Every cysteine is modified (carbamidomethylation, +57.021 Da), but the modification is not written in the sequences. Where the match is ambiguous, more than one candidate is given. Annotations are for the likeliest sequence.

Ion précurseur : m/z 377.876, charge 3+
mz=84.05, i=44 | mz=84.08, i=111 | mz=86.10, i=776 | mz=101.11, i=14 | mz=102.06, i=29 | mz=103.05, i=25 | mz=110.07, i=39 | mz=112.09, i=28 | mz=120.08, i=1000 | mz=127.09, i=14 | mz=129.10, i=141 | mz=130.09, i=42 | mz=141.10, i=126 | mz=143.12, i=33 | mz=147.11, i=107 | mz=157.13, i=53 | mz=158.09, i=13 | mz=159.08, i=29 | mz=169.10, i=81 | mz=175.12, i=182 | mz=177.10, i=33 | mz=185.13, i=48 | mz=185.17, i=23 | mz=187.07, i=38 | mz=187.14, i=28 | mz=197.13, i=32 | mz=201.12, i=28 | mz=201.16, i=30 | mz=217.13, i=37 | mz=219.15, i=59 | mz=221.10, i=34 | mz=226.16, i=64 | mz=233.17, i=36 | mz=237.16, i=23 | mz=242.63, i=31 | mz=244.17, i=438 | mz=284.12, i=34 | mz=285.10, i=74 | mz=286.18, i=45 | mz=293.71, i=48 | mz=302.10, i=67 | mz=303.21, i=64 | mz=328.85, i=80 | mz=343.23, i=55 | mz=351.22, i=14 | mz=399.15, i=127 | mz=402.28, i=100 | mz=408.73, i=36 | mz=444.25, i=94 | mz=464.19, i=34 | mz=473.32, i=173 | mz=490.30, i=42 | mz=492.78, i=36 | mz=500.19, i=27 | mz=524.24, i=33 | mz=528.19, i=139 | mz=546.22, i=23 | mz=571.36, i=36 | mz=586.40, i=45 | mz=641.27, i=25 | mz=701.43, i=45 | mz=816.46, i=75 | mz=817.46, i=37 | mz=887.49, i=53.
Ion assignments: y1 +R at 175.12 | y2 +K at 303.21 | y3 +V at 402.28 | y4 +A at 473.32 | y4²⁺ at 237.16 | y5 +I at 586.40 | y5²⁺ at 293.71 | y6 +D at 701.43 | y6²⁺ at 351.22 | y7 +D at 816.46 | y7²⁺ at 408.73 | y8 +A at 887.49 | y8²⁺ at 444.25 | y9²⁺ +P at 492.78 | y9³⁺ at 328.85 | b5 at 546.22 | y1-NH3 at 158.09 | y2-NH3 at 286.18 | a2 at 217.13 | internal PA-CO at 141.10 | internal IA-CO at 157.13 | internal AD-CO at 159.08 | internal PA at 169.10 | internal IA at 185.13 | internal AD at 187.07 | internal PAD at 284.12 | internal ADD at 302.10 | internal PADD at 399.15 | K-NH3 immonium at 84.08 | L/I immonium at 86.10 | K immonium at 101.11 | R-NH3 immonium at 112.09 | F immonium at 120.08
Putative peptide: FPADDIAVKR
Probability correct: 0.99
Next best: n/a
Mods: none
Intensity explained: 67%
Bonds covered: 9 of 9
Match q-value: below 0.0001
Source protein: Periplasmic binding protein (Pden_1362, A1B1R9)
Species: Paracoccus denitrificans
Precursor neutral mass: 1130.606 Da
Probable second peptide in the scan: M[Oxidation]HGGEIFVPK (3+), giving y1 at 147.11 | y2 at 244.17 | b2 at 285.10 | y3 at 343.23 | y4 at 490.30 | b5 at 528.19 | b6 at 641.27

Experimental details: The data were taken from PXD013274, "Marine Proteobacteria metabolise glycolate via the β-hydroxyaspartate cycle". This sample is of Paracoccus denitrificans PD1222 origin. Experimental condition: strain: PD1222; material: cells; time: mid-exponential phase; extract: SDS lysate, tryptic peptides (SP3). For digestion, trypsin was used. Instrument for these spectra: Q Exactive.